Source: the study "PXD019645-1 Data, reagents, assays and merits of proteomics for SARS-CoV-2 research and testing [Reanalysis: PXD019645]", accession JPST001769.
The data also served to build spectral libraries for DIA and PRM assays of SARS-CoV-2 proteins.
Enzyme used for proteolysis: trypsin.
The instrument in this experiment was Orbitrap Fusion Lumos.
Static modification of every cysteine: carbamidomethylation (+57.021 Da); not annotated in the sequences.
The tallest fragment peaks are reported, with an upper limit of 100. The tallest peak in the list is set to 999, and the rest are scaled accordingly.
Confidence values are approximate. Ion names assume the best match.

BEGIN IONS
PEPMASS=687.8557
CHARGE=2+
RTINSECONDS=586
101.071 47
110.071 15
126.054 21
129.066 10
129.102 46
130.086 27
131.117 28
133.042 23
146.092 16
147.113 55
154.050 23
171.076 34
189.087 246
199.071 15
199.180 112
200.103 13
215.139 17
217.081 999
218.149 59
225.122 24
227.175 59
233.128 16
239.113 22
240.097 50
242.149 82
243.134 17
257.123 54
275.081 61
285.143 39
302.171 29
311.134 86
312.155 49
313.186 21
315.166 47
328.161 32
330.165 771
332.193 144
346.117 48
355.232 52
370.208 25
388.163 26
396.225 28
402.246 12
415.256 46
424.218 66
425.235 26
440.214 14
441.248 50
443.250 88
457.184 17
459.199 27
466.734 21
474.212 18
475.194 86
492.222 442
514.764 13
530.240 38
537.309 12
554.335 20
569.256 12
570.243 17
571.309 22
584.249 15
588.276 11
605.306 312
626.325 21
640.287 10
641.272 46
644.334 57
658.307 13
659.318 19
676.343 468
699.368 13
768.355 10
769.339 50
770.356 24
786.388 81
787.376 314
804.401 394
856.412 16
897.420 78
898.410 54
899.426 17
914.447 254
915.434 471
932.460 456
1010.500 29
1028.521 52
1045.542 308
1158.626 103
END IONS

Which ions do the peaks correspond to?
147.113 (y1), 218.149 (y2), 332.193 (y3), 492.222 (y4), 605.306 (y5), 676.343 (y6), 804.401 (y7), 932.460 (y8), 466.734 (y8++), 1045.542 (y9), 1158.626 (y10), 644.334 (y11++), 217.081 (b2), 330.165 (b3), 443.250 (b4), 571.309 (b5), 699.368 (b6), 129.102 (y1-H2O), 130.086 (y1-NH3), 315.166 (y3-NH3), 474.212 (y4-H2O), 475.194 (y4-NH3), 588.276 (y5-NH3), 659.318 (y6-NH3), 787.376 (y7-NH3), 915.434 (y8-NH3), 1028.521 (y9-NH3), 514.764 (y9-NH3++), 199.071 (b2-H2O), 312.155 (b3-H2O), 425.235 (b4-H2O), 189.087 (a2), 302.171 (a3), 415.256 (a4), 199.180 (internal-LL-CO), 200.103 (internal-QA), 215.139 (internal-EL-CO), 225.122 (internal-EL-H2O), 227.175 (internal-LL), 242.149 (internal-LQ), 243.134 (internal-EL), 257.123 (internal-QQ), 275.081 (internal-CN), 313.186 (internal-QAL), 328.161 (internal-QQA), 346.117 (internal-CNA), 355.232 (internal-LLQ), 370.208 (internal-LQQ), 388.163 (internal-LCN), 441.248 (internal-LQQA), 459.199 (internal-ALCN), 101.071 (immonium Q), 133.042 (immonium C(cam))

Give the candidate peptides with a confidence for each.
SELLQQALCNAK [very strong, 99%]

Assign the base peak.
The m/z 217.081 peak is b2, meaning the first 2 residues (SE), charge 1+.

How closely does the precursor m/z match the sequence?
The calculated m/z equals 687.8559; accordingly, the error equals -0.3 ppm.